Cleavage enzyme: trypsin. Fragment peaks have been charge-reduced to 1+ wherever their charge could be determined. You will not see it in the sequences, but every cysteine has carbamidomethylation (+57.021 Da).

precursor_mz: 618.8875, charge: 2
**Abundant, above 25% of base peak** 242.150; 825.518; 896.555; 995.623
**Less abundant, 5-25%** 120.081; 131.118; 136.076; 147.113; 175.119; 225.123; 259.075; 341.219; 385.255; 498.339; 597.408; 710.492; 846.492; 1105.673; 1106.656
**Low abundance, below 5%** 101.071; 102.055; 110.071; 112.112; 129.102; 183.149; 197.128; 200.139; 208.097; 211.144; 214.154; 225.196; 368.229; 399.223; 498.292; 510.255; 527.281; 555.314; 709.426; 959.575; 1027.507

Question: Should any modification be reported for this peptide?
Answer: No, there is none to report.

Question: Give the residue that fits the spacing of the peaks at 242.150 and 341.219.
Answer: The separation is 99.069, consistent with valine (V) at residue mass 99.068.

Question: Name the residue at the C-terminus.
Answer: It is arginine (R).

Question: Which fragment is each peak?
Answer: 175.12 is y1 +R | 385.26 is y3 +PL | 498.34 is y4 +I | 597.41 is y5 +V | 710.49 is y6 +L | 825.52 is y7 +D | 896.56 is y8 +A | 995.62 is y9 +V | 242.15 is b2 +LQ | 341.22 is b3 +V | 527.28 is b5 +AD | 368.23 is y3-NH3 | 1105.67 is y10-H2O | 1106.66 is y10-NH3 | 225.12 is b2-NH3 | 510.26 is b5-NH3 | 214.15 is a2 | 183.15 is IP-CO internal | 211.14 is IP internal | 399.22 is VADL internal | 101.07 is imm Q

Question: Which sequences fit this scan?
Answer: LQVADLVIPLR [99%]

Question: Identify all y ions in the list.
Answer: y1, y3, y4, y5, y6, y7, y8 and y9.

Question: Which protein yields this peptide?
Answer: Transformation/transcription domain-associated protein-like isoform X1 (LOC104219503, A0A1U7VU80, Nicotiana sylvestris), residues 2604 to 2614 (shared; other genes: 2).

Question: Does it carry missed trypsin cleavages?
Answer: No.

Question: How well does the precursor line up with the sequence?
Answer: The calculated value is m/z 618.8874, and the resulting error is +0.2 ppm.